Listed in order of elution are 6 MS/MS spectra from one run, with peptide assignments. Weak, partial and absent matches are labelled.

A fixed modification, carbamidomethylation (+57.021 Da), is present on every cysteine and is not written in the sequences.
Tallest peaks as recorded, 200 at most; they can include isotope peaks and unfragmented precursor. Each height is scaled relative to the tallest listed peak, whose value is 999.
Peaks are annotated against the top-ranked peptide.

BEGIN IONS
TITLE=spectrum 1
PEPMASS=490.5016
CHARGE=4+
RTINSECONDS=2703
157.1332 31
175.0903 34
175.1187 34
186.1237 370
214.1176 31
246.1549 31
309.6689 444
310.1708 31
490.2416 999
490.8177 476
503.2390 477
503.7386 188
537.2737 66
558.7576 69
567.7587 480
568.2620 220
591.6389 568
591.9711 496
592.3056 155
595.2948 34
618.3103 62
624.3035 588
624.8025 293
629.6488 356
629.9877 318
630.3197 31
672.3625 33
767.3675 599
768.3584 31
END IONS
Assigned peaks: 175.1187 -> y_1 | 309.6689 -> y_5++ | 310.1708 -> y_5++ isotope | 503.2390 -> y_9++ | 503.7386 -> y_9++ isotope | 558.7576 -> y_10-H2O++ | 567.7587 -> y_10++ | 568.2620 -> y_10++ isotope | 591.6389 -> y_16+++ | 591.9711 -> y_16+++ isotope | 592.3056 -> y_16+++ 2nd isotope | 595.2948 -> b_17+++ | 624.3035 -> y_11++ | 624.8025 -> y_11++ isotope | 629.6488 -> y_17+++ | 629.9877 -> y_17+++ isotope | 630.3197 -> y_17+++ 2nd isotope
Shortlist:
1) ANGNRVVLEGNTDERGTR isolated at M+1 (prob. 0.85)
2) none of these (prob. 0.15)
Modified residues: none
Explained intensity: 63%
Organism: Pseudomonas putida
Order not fixed by the main ion series: G3-V7, G10-D13, E14-T17

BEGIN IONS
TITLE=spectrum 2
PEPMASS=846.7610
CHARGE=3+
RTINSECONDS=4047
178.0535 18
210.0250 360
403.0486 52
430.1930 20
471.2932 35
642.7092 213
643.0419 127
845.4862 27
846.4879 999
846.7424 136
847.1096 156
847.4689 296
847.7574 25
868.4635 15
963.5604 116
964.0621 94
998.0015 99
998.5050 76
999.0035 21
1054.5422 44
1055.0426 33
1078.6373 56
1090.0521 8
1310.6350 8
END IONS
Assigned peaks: 430.1930 -> b_5 | 868.4635 -> y_9 | 998.0015 -> y_20++ | 998.5050 -> y_20++ isotope | 999.0035 -> y_20++ 2nd isotope | 1054.5422 -> y_21++ | 1055.0426 -> y_21++ isotope | 1090.0521 -> y_22++
Shortlist:
1) ATDAAIAQEEADRKGAAPAGQPAATR isolated at M+1 (prob. 0.60)
2) none of these (prob. 0.40)

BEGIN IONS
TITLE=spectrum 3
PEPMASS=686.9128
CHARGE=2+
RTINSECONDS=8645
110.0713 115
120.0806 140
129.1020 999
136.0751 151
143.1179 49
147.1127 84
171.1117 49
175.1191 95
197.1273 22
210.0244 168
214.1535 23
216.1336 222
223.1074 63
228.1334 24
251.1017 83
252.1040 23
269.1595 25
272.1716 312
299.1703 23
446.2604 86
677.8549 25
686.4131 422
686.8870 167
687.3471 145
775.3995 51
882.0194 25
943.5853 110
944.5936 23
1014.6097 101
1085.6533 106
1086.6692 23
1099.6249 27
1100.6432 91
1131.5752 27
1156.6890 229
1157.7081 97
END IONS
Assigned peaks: 129.1020 -> y_1-H2O | 147.1127 -> y_1 | 216.1336 -> b_2 | 269.1595 -> b_3-H2O | 686.4131 -> precursor++ | 943.5853 -> y_9 | 944.5936 -> y_9 isotope | 1014.6097 -> y_10 | 1085.6533 -> y_11 | 1156.6890 -> y_12
Shortlist:
1) SKAAAGLLEISALK isolated at M+1 (prob. 0.90)
Modified residues: none
Explained intensity: 52%
Organism: Pseudomonas putida
Order not fixed by the main ion series: S1-K2, G6-L13

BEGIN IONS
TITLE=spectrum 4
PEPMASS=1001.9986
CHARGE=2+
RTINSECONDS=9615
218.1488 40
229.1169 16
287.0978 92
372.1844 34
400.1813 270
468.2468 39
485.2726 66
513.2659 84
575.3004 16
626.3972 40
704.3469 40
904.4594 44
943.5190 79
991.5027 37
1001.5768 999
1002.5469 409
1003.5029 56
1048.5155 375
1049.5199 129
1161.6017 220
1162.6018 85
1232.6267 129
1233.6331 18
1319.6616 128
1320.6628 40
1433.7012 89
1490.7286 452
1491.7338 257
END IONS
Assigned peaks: 218.1488 -> y_2 | 229.1169 -> b_2 | 287.0978 -> internal N(+0.98)GN | 372.1844 -> a_4 | 400.1813 -> b_4 | 485.2726 -> a_5 | 513.2659 -> b_5 | 575.3004 -> y_5 | 704.3469 -> y_6 | 904.4594 -> y_8 | 991.5027 -> y_9 | 1048.5155 -> y_10 | 1049.5199 -> y_10 isotope | 1161.6017 -> y_11 | 1162.6018 -> y_11 isotope | 1232.6267 -> y_12 | 1233.6331 -> y_12 isotope | 1319.6616 -> y_13 | 1320.6628 -> y_13 isotope | 1433.7012 -> y_14 | 1490.7286 -> y_15 | 1491.7338 -> y_15 isotope
Shortlist:
1) IN(+0.98)GNIGNSALGSSIEEEVAK (prob. 0.95)
Modified residues: deamidation on N2
Precursor error: -1.4 ppm
Explained intensity: 62%
Organism: Pseudomonas putida
Order not fixed by the main ion series: I1-N2, G3-N4, S13-I14, E16-V18, A19-K20

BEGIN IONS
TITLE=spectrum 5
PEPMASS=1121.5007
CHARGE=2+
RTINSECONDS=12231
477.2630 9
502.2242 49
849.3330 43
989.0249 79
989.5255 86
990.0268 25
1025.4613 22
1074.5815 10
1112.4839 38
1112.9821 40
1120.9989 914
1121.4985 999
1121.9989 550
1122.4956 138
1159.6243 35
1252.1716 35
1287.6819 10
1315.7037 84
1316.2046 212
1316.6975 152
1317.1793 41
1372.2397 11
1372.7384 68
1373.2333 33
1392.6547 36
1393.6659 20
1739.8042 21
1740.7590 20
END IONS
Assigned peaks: 502.2242 -> b_4 | 849.3330 -> b_7 | 1112.4839 -> precursor-NH3++ | 1112.9821 -> precursor-NH3++ isotope | 1120.9989 -> precursor++ | 1121.4985 -> precursor++ isotope | 1121.9989 -> precursor++ 2nd isotope | 1122.4956 -> precursor++ 3rd isotope | 1392.6547 -> y_11 | 1393.6659 -> y_11 isotope | 1739.8042 -> y_14
Shortlist:
1) RETDTMDTFVESSWYFAR isolated at M+1 (prob. 0.60)
2) none of these (prob. 0.40)

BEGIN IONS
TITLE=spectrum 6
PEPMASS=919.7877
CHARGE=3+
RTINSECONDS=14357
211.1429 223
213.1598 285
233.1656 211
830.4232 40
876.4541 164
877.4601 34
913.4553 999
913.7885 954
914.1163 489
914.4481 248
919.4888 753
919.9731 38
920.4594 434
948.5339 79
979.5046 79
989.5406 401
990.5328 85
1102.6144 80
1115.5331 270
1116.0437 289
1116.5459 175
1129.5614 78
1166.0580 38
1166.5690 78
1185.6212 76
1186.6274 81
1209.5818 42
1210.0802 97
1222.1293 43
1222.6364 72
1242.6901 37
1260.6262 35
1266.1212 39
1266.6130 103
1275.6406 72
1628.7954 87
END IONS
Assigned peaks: 913.4553 -> precursor-H2O+++ | 913.7885 -> precursor-H2O+++ isotope | 914.1163 -> precursor-H2O+++ 2nd isotope | 914.4481 -> precursor-H2O+++ 3rd isotope | 1115.5331 -> y_18++ | 1116.0437 -> y_18++ isotope | 1116.5459 -> y_18++ 2nd isotope | 1166.0580 -> y_19++ | 1166.5690 -> y_19++ isotope | 1209.5818 -> y_20++ | 1210.0802 -> y_20++ isotope | 1266.1212 -> y_21++ | 1266.6130 -> y_21++ isotope
Shortlist:
1) QPISTGSEWTFELIQTYDREISR isolated at M+1 (prob. 0.60)
2) none of these (prob. 0.40)

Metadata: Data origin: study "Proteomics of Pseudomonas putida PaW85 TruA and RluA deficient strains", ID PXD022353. The specimen is from Pseudomonas putida KT2440. Experimental condition: strain: PaW85 (KT2440 isogenic); material: whole cells; genotype: wild type; medium: M9 glucose + casamino acids; time: mid-log phase. Enzymatic digestion was performed using trypsin. These spectra were measured on LTQ Orbitrap XL.